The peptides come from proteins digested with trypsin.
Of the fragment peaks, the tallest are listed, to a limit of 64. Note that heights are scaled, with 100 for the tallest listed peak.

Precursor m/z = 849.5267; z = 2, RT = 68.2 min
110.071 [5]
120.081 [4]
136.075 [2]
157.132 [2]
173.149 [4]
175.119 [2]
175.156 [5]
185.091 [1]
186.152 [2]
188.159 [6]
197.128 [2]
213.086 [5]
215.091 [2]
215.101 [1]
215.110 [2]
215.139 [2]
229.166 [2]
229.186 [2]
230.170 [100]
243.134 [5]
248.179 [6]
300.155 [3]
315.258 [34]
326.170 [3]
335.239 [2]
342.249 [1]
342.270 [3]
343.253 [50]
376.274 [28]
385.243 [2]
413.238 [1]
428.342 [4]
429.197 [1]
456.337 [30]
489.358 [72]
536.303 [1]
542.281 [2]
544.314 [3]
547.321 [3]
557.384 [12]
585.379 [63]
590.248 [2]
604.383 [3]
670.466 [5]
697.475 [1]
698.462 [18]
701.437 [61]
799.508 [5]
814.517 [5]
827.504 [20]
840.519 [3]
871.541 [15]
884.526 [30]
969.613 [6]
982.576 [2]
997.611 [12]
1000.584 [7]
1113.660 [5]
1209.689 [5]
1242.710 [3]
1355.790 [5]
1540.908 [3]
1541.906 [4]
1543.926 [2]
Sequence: (tmt)-ILEIEGLPDLK(tmt), probability 99%
Chemical formula: C73[13C]8H138N14[15N]2O22; Bonds covered: 10 of 10; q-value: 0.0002; Observed mass: 1697.039 Da; Order taken from the database: none
Fragment matches:
185.091,int(PD-CO)
213.086,int(PD)
215.139,int(LE-CO)
230.170,cleaved tag
243.134,int(LE)
300.155,int(IEG)
315.258,a1
326.170,int(LPD)
343.253,b1
376.274,y1
413.238,int(IEGL)
428.342,a2
429.197,int(EIEG)
456.337,b2
489.358,y2
557.384,a3
585.379,b3
604.383,y3
670.466,a4
698.462,b4
701.437,y4
799.508,a5
814.517,y5
827.504,b5
840.519,precursor-H2O++
871.541,y6
884.526,b6
969.613,a7
982.576,y7-H2O
997.611,b7
1000.584,y7
1113.660,y8
1209.689,b9
1242.710,y9
1355.790,y10